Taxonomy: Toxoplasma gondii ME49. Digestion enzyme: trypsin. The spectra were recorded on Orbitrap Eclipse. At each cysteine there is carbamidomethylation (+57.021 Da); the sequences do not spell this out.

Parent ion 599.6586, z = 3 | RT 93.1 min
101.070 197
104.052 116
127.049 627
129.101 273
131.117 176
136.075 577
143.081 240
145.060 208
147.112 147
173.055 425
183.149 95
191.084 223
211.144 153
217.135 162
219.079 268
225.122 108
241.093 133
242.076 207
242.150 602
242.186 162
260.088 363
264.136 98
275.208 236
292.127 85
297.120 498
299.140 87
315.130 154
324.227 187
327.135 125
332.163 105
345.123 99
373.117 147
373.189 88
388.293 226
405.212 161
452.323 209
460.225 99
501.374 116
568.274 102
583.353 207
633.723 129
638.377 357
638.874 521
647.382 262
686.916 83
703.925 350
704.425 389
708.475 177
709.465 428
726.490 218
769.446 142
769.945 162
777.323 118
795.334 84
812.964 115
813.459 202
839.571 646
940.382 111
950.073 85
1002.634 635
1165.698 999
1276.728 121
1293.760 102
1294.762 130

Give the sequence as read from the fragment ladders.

The precursor is at m/z 599.6586, its charge is 3+, and its neutral mass is 1795.954 Da.

y series (read from the C-terminus; start 19.018, water plus a proton):
y1 147.112: +128.094 = K
y2 275.208: +128.096 = K
y3 388.293: +113.085 = L/I
y4 501.374: +113.081 = L/I
y6 726.490: +225.116 = a mass that would fit P + Q
y7 839.571: +113.081 = L/I
y8 1002.634: +163.063 = Y
y9 1165.698: +163.064 = Y
y10 1293.760: +128.062 = Q
From the end of the y ladder to the whole peptide (MH+): 503.20 = a gap (residues unknown)

b ladder, starting at 1.007 for a proton, read from the N-terminus:
b2 173.055: +172.048 = a mass that would fit D + G
b3 260.088: +87.033 = S
b? 795.334: +535.246 = a gap (residues unknown)

Across the two ladders, b 260.088 to the complement of y 1293.760: 244.12 = a mass that would fit F + P, or L/I + M

That gives <172.048>S<244.12>QYYL<225.116>LLKK; these steps do not settle the rest. Any L could be I.

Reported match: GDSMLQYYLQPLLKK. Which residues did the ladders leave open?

172.048 = GD (calculated 172.048)
244.12 = ML (calculated 244.125)
225.116 = QP (calculated 225.111)
The peptide's calculated mass is 1795.954 Da.

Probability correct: 99%
Fragment ions:
- 147.11: y1 +K
- 275.21: y2 +K
- 388.29: y3 +L
- 501.37: y4 +L
- 726.49: y6 +QP
- 839.57: y7 +L
- 1002.63: y8 +Y
- 1165.70: y9 +Y
- 583.35: y9(2+)
- 1293.76: y10 +Q
- 647.38: y10(2+)
- 703.93: y11(2+) +L
- 769.45: y12(2+) +M
- 812.96: y13(2+) +S
- 173.06: b2 +GD
- 260.09: b3 +S
- 795.33: b7
- 129.10: y1-18
- 709.47: y6-17
- 1276.73: y10-17
- 638.87: y10-17(2+)
- 242.08: b3-18
- 373.12: b4-18
- 777.32: b7-18
- 940.38: b8-18
- 145.06: a2
- 183.15: int. PL-28
- 191.08: int. SM-28
- 211.14: int. PL
- 219.08: int. SM
- 242.15: int. LQ
- 242.19: int. LK
- 264.14: int. QY-28
- 292.13: int. QY
- 299.14: int. YY-28
- 324.23: int. PLL
- 327.14: int. YY
- 332.16: int. SML
- 373.19: int. MLQ
- 405.21: int. LQY
- 452.32: int. PLLK
- 460.23: int. SMLQ
- 568.27: int. LQYY
- 101.07: Imm-Q
- 104.05: Imm-M
- 136.08: Imm-Y
- 704.43: y11(2+) M+1
- 769.95: y12(2+) M+1
- 813.46: y13(2+) M+1
- 1294.76: y10 M+1